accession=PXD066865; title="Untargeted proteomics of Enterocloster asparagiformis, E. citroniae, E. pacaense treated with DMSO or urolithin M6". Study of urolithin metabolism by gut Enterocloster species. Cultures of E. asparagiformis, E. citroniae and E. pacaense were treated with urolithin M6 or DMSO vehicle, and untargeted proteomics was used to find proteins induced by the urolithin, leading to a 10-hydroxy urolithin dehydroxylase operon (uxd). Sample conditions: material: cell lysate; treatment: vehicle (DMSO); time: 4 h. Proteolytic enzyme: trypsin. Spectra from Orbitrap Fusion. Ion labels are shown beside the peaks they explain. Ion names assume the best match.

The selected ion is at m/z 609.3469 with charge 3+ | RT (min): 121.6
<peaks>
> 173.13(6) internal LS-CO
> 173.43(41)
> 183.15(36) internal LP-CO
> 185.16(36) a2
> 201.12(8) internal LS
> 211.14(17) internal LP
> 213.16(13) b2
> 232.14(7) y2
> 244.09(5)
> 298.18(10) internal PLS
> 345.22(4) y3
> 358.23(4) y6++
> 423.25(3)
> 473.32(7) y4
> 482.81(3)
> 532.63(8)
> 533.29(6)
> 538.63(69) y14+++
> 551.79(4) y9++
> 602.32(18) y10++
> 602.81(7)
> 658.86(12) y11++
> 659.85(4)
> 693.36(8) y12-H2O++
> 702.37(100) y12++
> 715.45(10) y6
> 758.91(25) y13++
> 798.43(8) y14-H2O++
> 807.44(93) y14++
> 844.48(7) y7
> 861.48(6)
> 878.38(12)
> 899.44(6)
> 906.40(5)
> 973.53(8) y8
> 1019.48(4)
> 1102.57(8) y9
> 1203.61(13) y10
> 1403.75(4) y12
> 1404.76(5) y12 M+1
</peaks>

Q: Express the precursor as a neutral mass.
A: M = (m/z − 1.00728) × 3 = 1825.019 Da.

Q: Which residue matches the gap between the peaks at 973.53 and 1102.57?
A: Spacing 129.04 -> glutamate (E), residue mass 129.04.

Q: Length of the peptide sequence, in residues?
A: It contains 16 residues.

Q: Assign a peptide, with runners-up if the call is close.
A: VLPLSLTEEELEKLGR - 0.99